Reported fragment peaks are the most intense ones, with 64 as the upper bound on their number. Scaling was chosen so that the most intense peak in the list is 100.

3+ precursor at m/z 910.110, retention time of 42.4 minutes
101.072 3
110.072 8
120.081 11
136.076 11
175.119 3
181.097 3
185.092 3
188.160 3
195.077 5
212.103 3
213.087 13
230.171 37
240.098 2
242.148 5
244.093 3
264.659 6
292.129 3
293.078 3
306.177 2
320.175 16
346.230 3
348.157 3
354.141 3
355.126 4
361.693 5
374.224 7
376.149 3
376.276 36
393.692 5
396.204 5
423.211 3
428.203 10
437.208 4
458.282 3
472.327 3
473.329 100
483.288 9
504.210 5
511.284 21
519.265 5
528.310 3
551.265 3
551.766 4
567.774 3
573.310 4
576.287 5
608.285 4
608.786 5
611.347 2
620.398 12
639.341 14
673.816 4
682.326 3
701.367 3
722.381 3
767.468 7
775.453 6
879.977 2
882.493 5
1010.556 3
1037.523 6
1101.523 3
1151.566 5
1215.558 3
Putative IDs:
1) (+229.16)-GSHQM(+15.99)SLDNPDYQQDFFPK(+229.16), probability 99%
Explained intensity: 81%
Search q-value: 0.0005
Measured neutral mass: 2727.308 Da
Order taken from the database: G1-S2, L7-D8, P10-Q13
Peak identities: y2+ at 473.329, cleaved tag at 230.171, y1+ at 376.276, b3+ at 511.284, b4++ at 320.175, b4+ at 639.341, internal PD at 213.087, y3+ at 620.398, imm. Y at 136.076, imm. F at 120.081, b6-H2O++ at 428.203, a3+ at 483.288, imm. H at 110.072, b2+ at 374.224, y4+ at 767.468, b8-CH4SO+ at 1037.523, y5+ at 882.493, b9-CH4SO+ at 1151.566, b5++ at 393.692, b9++ M+1 at 608.786, internal PDYQ at 504.210, b9++ at 608.285, b6++ at 437.208, b8++ M+1 at 551.766, internal YQ at 292.129, a2+ at 346.230, internal NP at 212.103, b8++ at 551.265, b5-CH4SO+ at 722.381, imm. Q at 101.072, internal PDY at 376.149, y6+ at 1010.556, b8+ at 1101.523, internal QD at 244.093, internal PD-CO at 185.092, b9+ at 1215.558, internal M(+15.99)SL at 348.157, a4+ at 611.347

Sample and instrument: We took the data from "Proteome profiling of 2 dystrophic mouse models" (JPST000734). Taxon: Mus musculus. Sample conditions: strain: C57BL/6 background; material: tibialis anterior muscle; health: mixed: healthy and Duchenne muscular dystrophy models; multiplexed genotypes: wild type, mdx, mdx52 (3 mice each); fraction: IEF fraction 45. Protease: trypsin. Instrument: Q Exactive; fragmentation: HCD.